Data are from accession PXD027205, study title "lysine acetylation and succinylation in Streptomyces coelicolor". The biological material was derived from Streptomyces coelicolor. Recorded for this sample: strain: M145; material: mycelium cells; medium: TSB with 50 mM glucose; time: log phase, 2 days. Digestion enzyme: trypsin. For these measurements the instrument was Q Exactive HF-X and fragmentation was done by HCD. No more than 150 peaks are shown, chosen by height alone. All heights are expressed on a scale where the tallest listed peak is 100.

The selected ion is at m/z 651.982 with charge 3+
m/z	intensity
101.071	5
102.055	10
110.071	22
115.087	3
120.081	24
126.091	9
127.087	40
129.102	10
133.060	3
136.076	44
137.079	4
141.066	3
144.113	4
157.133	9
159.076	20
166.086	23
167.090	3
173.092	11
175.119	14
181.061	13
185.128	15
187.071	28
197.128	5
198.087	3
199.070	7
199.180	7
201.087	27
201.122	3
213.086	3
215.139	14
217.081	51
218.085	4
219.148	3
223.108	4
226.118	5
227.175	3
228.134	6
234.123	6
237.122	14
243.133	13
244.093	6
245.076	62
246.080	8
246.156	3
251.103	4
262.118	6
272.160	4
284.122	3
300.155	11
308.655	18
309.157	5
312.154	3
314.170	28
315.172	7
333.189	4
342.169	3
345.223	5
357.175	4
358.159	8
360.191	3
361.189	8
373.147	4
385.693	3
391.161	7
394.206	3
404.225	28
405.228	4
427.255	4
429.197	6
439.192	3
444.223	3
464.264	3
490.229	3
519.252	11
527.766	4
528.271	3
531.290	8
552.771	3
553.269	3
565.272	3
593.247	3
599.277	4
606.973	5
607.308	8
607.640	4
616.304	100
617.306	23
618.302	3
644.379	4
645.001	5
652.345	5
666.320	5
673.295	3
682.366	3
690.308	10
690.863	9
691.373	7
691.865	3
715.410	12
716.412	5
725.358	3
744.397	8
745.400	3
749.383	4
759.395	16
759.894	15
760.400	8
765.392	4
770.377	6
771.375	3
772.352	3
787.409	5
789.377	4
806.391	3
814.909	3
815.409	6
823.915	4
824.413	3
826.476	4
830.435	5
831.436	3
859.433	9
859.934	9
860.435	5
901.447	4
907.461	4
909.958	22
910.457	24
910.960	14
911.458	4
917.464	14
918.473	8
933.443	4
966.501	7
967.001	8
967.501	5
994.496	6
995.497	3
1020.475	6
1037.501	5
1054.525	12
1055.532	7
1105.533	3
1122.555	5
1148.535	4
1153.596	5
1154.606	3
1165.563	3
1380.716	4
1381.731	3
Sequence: DALENFVQSYK[Carbamyl]PDAASR (confidence 90%)
Mods: carbamylation on K11; Chemical formula: C84H128N24O30; Share of listed intensity explained: 36%; Bonds covered: 12 of 16; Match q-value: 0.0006; Protein: ATP synthase subunit alpha (atpA, Q9K4D5); Position in protein: 13-29; Taxon: Streptomyces coelicolor; Measured neutral mass: 1952.924 Da
What each peak is: y1 175.119; y3 333.189; y4 404.225; y5 519.252; y6 616.304; y6^2 308.655; y7 787.409; y7^2 394.206; y9 1037.501; y10 1165.563; b2 187.071; b3 300.155; b4 429.197; b6 690.308; b7 789.377; y6-NH3 599.277; y7-NH3 770.377; y7-NH3^2 385.693; y8-NH3 933.443; y9-NH3 1020.475; y10-NH3 1148.535; b7-NH3 772.352; a2 159.076; a3 272.160; internal-PDA 284.122; internal-ALE 314.170; internal-LEN 357.175; internal-NFV 361.189; internal-ENF-H2O 373.147; internal-ENF 391.161; internal-ENFV 490.229; imm Q 101.071; imm E 102.055; imm F 120.081; imm Y 136.076; imm Y 13C 137.079; y6^2 13C 309.157; internal-ALE 13C 315.172; y4 13C 405.228; y6 13C 617.306; y7-NH3 13C 771.375